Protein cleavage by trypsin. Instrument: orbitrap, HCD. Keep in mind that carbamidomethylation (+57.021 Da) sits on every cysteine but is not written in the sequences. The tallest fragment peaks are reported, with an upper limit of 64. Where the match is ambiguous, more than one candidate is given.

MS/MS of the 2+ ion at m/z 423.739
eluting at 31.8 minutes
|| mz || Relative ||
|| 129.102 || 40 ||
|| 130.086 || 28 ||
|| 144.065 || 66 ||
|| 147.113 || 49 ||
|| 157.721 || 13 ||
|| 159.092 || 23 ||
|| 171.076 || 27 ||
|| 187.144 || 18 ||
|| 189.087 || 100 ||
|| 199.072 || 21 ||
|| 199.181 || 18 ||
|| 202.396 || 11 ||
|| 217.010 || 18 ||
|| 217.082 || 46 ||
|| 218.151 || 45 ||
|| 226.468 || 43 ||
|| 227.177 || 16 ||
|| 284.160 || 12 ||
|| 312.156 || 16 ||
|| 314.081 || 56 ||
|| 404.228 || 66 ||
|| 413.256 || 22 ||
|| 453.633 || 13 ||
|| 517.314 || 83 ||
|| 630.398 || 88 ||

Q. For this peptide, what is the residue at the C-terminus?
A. K (lysine).

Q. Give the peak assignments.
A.
- 129.102: y_1-H2O
- 130.086: y_1-NH3
- 147.113: y_1
- 159.092: immonium W
- 189.087: a_2
- 199.072: b_2-H2O
- 199.181: LL-CO internal
- 217.082: b_2
- 218.151: y_2
- 227.177: LL internal
- 312.156: b_3-H2O
- 404.228: y_3
- 413.256: LLW internal
- 517.314: y_4
- 630.398: y_5

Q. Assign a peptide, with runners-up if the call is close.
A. DTLLWAK
Chance of being right: 99%

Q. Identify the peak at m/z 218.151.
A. Ion: y_2. m/z: 218.151. Corresponds to the last 2 residues (AK), charge 1+.

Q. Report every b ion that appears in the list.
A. b2.